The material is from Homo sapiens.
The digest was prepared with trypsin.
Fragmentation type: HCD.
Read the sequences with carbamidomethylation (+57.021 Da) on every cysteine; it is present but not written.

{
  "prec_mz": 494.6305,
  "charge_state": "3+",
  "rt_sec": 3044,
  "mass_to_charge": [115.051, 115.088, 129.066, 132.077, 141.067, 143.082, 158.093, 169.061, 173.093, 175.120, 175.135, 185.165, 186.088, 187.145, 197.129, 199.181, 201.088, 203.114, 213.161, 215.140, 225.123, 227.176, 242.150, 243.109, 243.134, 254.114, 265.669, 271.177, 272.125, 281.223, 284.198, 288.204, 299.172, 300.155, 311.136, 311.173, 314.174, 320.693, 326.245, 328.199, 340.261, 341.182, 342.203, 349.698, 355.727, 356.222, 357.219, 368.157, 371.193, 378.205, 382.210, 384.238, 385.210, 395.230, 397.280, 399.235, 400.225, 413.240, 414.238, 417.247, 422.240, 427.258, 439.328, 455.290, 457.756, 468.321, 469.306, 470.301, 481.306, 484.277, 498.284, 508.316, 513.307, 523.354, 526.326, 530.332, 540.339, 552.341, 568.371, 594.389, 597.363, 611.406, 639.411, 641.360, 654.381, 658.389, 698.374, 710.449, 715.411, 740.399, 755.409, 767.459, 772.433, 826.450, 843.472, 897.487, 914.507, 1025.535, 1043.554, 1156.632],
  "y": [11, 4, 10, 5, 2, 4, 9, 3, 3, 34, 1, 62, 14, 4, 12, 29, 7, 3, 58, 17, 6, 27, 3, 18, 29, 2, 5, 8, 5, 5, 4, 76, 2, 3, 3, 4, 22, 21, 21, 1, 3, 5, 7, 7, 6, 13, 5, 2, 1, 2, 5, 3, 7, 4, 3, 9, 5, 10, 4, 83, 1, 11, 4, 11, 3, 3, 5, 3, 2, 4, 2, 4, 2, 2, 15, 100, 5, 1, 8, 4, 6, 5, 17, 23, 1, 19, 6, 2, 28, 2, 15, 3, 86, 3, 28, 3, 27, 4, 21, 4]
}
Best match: VLILEAAGGQIELR
Estimated confidence: 0.99
Modifications: none | Theoretical neutral mass: 1480.8613 Da | Precursor error: +5.6 ppm | From protein: Endonuclease G, mitochondrial (ENDOG, Q14249) | Position in protein: 232-245 | Species: Homo sapiens | Measured neutral mass: 1480.870 Da | Order not fixed by the main ion series: V1-L2
Identified fragments: int GG (115.051); int AA-CO (115.088); int AG (129.066); int AA (143.082); y1-NH3 (158.093); int EA-CO (173.093); y1 (175.120); a2 (185.165); int GQ (186.088); int LI-CO (199.181); int EA (201.088); b2 (213.161); int LE-CO (215.140); int LE-H2O (225.123); int LI (227.176); int QI (242.150); int GGQ (243.109); int LE (243.134); int EAA-H2O (254.114); y4^2 (265.669); y2-NH3 (271.177); int EAA (272.125); y2 (288.204); int GQI (299.172); int LEA (314.174); y5-H2O^2 (320.693); b3 (326.245); int LIL (340.261); y6-NH3^2 (349.698); int ILE (356.222); int QIE (371.193); y7-NH3^2 (378.205); int LEAA (385.210); y3-H2O (399.235); y3 (417.247); y8^2 (422.240); int ILEA (427.258); b4 (439.328); y9^2 (457.756); int LILE (469.306); int QIEL (484.277); y4-NH3 (513.307); y4 (530.332); b5 (568.371); b6 (639.411); y5-NH3 (641.360); y5 (658.389); b7 (710.449); y6 (715.411); y7-NH3 (755.409); y7 (772.433); y8-NH3 (826.450); y8 (843.472); y9-NH3 (897.487); y9 (914.507); y10-H2O (1025.535); y10 (1043.554); y11 (1156.632)